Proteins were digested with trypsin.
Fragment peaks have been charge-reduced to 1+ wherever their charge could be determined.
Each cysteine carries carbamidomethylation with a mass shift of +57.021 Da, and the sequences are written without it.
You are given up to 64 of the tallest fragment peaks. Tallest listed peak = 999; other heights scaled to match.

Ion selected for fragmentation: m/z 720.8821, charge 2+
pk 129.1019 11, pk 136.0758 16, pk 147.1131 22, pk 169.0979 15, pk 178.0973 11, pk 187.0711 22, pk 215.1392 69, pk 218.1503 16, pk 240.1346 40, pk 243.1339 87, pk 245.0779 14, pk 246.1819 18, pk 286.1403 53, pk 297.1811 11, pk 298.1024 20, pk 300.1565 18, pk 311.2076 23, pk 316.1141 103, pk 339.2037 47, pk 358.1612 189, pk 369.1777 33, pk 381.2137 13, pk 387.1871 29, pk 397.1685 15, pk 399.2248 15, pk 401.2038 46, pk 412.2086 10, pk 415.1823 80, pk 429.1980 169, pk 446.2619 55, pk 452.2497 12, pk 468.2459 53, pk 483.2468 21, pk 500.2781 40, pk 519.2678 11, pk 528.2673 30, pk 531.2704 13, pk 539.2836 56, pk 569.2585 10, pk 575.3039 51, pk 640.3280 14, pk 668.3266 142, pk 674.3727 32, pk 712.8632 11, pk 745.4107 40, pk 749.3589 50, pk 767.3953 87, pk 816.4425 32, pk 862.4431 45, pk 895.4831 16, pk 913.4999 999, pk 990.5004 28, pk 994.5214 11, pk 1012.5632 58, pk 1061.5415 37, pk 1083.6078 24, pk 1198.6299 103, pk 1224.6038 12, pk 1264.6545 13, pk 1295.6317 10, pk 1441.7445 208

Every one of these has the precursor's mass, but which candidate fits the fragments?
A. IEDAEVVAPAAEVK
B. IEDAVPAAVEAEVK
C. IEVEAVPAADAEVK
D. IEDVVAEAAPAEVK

It's B: IEDAVPAAVEAEVK. Matched fragment ions of the b and y series: 9 for A, 16 for B, 5 for C and 7 for D.

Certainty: 99%
Peaks accounted for: 147.1131: y1 | 246.1819: y2 | 446.2619: y4 | 575.3039: y5 | 674.3727: y6 | 745.4107: y7 | 816.4425: y8 | 913.4999: y9 | 1012.5632: y10 | 1083.6078: y11 | 1198.6299: y12 | 243.1339: b2 | 358.1612: b3 | 429.1980: b4 | 528.2673: b5 | 767.3953: b8 | 129.1019: y1-H2O | 895.4831: y9-H2O | 215.1392: a2 | 401.2038: a4 | 169.0979: internal PA | 187.0711: internal DA | 240.1346: internal PAA | 245.0779: internal ED | 286.1403: internal DAV | 298.1024: internal EDA-H2O | 300.1565: internal AVE | 316.1141: internal EDA | 339.2037: internal AVPA | 415.1823: internal EDAV | 468.2459: internal PAAVE | 539.2836: internal PAAVEA